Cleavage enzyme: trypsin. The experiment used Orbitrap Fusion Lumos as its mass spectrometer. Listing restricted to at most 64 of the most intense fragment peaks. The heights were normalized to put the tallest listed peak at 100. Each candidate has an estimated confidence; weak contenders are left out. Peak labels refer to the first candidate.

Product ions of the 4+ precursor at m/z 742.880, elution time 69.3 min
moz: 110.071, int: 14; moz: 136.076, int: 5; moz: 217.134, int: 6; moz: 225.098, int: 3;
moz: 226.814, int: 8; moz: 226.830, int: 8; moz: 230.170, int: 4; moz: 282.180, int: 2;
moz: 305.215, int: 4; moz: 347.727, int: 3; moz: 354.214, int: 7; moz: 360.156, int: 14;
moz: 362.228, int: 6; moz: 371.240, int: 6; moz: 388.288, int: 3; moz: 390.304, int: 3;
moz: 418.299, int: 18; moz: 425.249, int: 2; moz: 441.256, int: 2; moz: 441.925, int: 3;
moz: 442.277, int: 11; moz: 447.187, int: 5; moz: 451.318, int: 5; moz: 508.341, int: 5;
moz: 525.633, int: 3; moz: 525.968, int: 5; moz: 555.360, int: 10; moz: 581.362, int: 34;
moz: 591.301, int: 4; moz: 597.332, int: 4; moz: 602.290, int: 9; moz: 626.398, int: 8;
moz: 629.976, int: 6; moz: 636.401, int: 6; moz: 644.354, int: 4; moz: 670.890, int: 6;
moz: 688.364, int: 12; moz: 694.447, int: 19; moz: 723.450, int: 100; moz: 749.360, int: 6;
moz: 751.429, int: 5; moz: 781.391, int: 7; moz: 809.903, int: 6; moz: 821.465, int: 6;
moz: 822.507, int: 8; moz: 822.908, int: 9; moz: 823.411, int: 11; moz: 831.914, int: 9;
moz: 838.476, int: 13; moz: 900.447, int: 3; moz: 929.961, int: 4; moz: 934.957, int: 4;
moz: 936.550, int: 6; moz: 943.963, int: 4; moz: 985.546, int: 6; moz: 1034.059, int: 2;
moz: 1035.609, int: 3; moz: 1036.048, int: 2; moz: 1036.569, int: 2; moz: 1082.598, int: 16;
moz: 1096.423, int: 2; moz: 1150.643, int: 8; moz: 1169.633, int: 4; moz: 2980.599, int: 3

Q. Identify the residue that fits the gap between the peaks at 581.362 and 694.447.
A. Subtraction gives 113.085, which matches the residue mass of leucine or isoleucine (L/I) (113.084).

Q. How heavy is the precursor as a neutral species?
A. 2967.491 Da, calculated as (m/z − 1.00728) × 4.

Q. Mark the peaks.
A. 371.240 y3 +PVR | 442.277 y4 +A | 555.360 y5 +I | 626.398 y6 +A | 723.450 y7 +P | 362.228 y7²⁺ | 838.476 y8 +D | 985.546 y9 +F | 1082.598 y10 +P | 1169.633 y11 +S | 418.299 b1 +(tmtpro)-I | 581.362 b2 +Y | 694.447 b3 +I | 822.507 b4 +Q | 936.550 b5 +N | 1035.609 b6 +V | 1150.643 b7 +D | 644.354 b8²⁺ +H | 781.391 b10²⁺ +C(cam)N | 831.914 b11²⁺ +T | 900.447 b12²⁺ +H | 943.963 b13²⁺ +S | 749.360 b16³⁺ +PFD | 354.214 y3-NH3 | 425.249 y4-NH3 | 822.908 b11-H2O²⁺ | 934.957 b13-H2O²⁺ | 390.304 a1 | 225.098 int HS | 282.180 int PAI | 360.156 int PFD | 447.187 int SPFD | 110.071 Imm-H | 136.076 Imm-Y | 305.215 tag ion | 823.411 b11-H2O²⁺ 13C

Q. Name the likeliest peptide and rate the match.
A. (tmtpro)-IYIQNVDHC(cam)NTHSPFDPAIAPVR [99%]

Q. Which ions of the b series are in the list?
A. b1, b2, b3, b4, b5, b6, b7, b8, b10, b11, b12, b13 and b16.

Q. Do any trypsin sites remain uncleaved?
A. The peptide contains none.

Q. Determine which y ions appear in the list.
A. y3, y4, y5, y6, y7, y8, y9, y10 and y11.